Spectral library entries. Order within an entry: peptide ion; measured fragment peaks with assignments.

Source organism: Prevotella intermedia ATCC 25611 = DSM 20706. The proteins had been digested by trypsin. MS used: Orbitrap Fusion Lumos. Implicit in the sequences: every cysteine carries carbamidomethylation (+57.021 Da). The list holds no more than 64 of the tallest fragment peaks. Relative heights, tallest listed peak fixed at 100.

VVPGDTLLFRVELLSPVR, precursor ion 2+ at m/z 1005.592
120.080; 6.68 = immonium F
129.102; 6.25
136.076; 4.81
147.113; 4.32
169.133; 4.05 = internal-VP-CO
171.149; 24.05 = a2
175.119; 37.92 = y1
197.128; 7.20 = internal-VP
199.144; 5.92 = b2
215.139; 7.93 = internal-TL
270.108; 13.40 = internal-PGD
300.155; 4.17
353.146; 4.40
354.214; 18.46 = y3-NH3
357.250; 5.19
371.156; 8.76 = internal-PGDT
371.239; 8.04 = y3
399.224; 7.24
441.245; 8.42 = y4-NH3
456.246; 5.82
458.273; 9.39 = y4
466.230; 4.00
484.241; 7.38 = internal-PGDTL
546.287; 6.52
571.356; 3.77 = y5
597.325; 6.08 = internal-PGDTLL
664.907; 4.93 = y11++
684.440; 20.59 = y6
750.462; 4.54
763.469; 3.80
771.971; 100.00 = y13++
813.481; 7.32 = y7
829.987; 5.48
876.505; 4.37
885.507; 5.47
889.498; 3.82
898.010; 23.30 = y16-NH3++
906.521; 49.46 = y16++
912.550; 15.92 = y8
956.054; 5.15 = y17++
983.572; 7.76
984.076; 10.71
990.584; 12.61
996.586; 17.07 = precursor-H2O++
1051.626; 10.50 = y9-NH3
1128.606; 4.53
1155.683; 4.64
1198.692; 21.81 = y10-NH3
1241.692; 3.97
1242.695; 4.10
1311.774; 13.07 = y11-NH3
1326.744; 12.21 = b12
1354.771; 4.49
1398.711; 5.79
1423.788; 4.57
1424.839; 5.95
1441.808; 7.81
1525.908; 5.11 = y13-NH3
1552.898; 4.57 = b14
1639.935; 4.85 = b15
1640.941; 7.26 = y14-NH3
1795.007; 12.08 = y16-NH3
1808.061; 10.88 = a17
1836.057; 8.15 = b17
P(correct): 0.99